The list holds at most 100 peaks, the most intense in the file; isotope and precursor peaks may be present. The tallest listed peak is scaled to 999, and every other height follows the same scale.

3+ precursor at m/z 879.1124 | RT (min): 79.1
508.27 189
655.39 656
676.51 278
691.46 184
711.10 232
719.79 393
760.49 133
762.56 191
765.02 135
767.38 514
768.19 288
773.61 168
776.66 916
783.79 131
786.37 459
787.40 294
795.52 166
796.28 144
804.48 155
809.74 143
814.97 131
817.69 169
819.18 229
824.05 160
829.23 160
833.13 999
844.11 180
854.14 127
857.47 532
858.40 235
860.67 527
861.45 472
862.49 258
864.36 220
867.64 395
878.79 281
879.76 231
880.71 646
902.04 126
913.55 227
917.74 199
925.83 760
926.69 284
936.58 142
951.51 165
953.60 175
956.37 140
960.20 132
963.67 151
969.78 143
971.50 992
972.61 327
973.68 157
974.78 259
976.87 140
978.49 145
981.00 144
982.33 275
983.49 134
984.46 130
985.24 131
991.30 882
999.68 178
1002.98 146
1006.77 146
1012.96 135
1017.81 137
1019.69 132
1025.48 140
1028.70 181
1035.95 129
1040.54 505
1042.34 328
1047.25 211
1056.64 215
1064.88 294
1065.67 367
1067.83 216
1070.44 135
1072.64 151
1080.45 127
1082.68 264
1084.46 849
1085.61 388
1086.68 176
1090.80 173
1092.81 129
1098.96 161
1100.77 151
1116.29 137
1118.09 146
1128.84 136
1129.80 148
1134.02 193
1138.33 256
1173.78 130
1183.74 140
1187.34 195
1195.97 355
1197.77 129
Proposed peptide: IRPGEPLSVDSAESLINAMFFDAR, confident
Modifications: none | Monoisotopic mass: 2634.3112 Da | Error: +1.6 ppm | Share of listed intensity explained: 40% | Bonds covered: 13 of 23 | Neutral mass: 2634.315 Da | Order taken from the database: I1-R2, P3-E5, P6-V9, D10-E13, A23-R24
Assignments: {"508.27": "y4", "655.39": "y5", "676.51": "b13++", "719.79": "b14++", "776.66": "b15++", "786.37": "y6", "787.40": "y6 13C", "833.13": "b16++", "844.11": "y15++", "857.47": "y7", "858.40": "y7 13C", "925.83": "b18++", "971.50": "y8", "972.61": "y8 13C", "991.30": "b19++", "1042.34": "y19++", "1084.46": "y9", "1085.61": "y9 13C", "1138.33": "b21++", "1183.74": "y22++", "1195.97": "b22++"}

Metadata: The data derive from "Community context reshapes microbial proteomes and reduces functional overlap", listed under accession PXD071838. Seven gut bacterial species were grown in YCFA medium with wheat straw fiber or fructose as single cultures, pairwise cultures and four-member consortia to test how community partners reshape each species' proteome. Cell pellets and culture supernatants were profiled by GeLC-MS/MS or fractionated shotgun proteomics. The enzyme used for digestion was trypsin. Peptide fragmentation: CID. Fragments were measured at unit resolution, so match them within 0.5 m/z.